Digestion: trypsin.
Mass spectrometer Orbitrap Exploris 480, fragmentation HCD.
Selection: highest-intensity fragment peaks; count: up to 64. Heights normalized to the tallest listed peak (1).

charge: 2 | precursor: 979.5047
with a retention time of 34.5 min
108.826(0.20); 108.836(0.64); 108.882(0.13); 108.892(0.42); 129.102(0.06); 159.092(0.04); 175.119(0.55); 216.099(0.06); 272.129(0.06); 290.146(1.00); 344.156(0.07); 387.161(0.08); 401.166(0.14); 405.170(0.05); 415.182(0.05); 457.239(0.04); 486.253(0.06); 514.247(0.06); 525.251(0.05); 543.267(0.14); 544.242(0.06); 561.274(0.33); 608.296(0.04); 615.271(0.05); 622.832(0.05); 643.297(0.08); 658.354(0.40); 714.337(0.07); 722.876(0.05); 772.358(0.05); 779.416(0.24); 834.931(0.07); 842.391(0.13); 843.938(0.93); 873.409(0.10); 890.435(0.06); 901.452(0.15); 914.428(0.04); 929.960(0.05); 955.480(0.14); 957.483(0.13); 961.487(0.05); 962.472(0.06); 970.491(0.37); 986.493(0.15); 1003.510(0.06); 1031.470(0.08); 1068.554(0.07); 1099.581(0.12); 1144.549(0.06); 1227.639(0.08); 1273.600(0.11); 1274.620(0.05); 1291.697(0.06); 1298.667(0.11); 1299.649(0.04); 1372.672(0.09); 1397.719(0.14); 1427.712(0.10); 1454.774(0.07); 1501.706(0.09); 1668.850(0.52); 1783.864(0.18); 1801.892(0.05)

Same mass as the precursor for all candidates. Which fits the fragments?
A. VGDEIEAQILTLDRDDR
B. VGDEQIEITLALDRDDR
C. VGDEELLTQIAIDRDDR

A
For the b and y ions, the match counts are 26 for A, 15 for B and 17 for C.

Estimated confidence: 0.90
Matched peaks: a2 at 129.102; y1 at 175.119; b3 at 272.129; y2 at 290.146; y3-18 at 387.161; b4 at 401.166; y3 at 405.170; internal GDEI at 415.182; b5 at 514.247; y4-18 at 543.267; y4-17 at 544.242; y4 at 561.274; y10^2 at 622.832; b6 at 643.297; y11^2 at 658.354; b7 at 714.337; y12^2 at 722.876; y6-17 at 772.358; y13^2 at 779.416; b15^2 at 834.931; b8 at 842.391; y14^2 at 843.938; y7-17 at 873.409; y7 at 890.435; y15^2 at 901.452; y16^2 at 929.960; b9 at 955.480; prec-18^2 at 970.491; y8-17 at 986.493; y8 at 1003.510; b10 at 1068.554; y9-17 at 1099.581; y10-17 at 1227.639; y11-17 at 1298.667; b13 at 1397.719; y12-17 at 1427.712; b15 at 1668.850; b16 at 1783.864; y15 at 1801.892
Likely co-fragmented peptide: TNAGIEVEIYNDYTVEK, charge 2, m/z 979.48; its peaks: b2 at 216.099; b4 at 344.156; b5 at 457.239; y8 at 1031.470; y9 at 1144.549; y10 at 1273.600; y11 at 1372.672; y12 at 1501.706